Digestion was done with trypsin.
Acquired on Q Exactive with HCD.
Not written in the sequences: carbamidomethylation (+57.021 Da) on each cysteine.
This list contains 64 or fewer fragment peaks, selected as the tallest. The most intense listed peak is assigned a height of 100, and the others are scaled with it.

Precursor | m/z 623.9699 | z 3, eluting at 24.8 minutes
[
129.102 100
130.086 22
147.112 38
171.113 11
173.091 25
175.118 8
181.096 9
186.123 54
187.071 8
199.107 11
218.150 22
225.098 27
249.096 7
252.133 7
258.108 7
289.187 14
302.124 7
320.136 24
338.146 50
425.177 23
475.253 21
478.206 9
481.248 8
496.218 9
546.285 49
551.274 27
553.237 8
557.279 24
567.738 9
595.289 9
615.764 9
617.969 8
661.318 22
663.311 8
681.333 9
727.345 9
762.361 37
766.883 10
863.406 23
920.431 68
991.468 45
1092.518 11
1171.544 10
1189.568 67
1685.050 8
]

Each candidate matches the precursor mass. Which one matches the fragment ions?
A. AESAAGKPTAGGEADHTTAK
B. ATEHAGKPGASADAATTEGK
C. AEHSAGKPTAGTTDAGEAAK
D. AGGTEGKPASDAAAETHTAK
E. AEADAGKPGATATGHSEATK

Selected: C, AEHSAGKPTAGTTDAGEAAK. The number of matched b and y ions is 2 for A, 3 for B, 19 for C, 2 for D and 1 for E.

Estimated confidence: high, 99%
Assignments: 147.112 = y1; 218.150 = y2; 289.187 = y3; 475.253 = y5; 546.285 = y6; 661.318 = y7; 762.361 = y8; 863.406 = y9; 920.431 = y10; 991.468 = y11; 1092.518 = y12; 1189.568 = y13; 595.289 = y13++; 766.883 = y17++; 557.279 = y18+++; 338.146 = b3; 425.177 = b4; 496.218 = b5; 553.237 = b6; 681.333 = b7; 129.102 = y1-H2O; 130.086 = y1-NH3; 1171.544 = y13-H2O; 320.136 = b3-H2O; 478.206 = b5-H2O; 173.091 = a2; 617.969 = precursor-H2O+++; 171.113 = int PT-CO; 181.096 = int PT-H2O; 186.123 = int GK; 187.071 = int DA; 199.107 = int PT; 225.098 = int HS; 258.108 = int AGE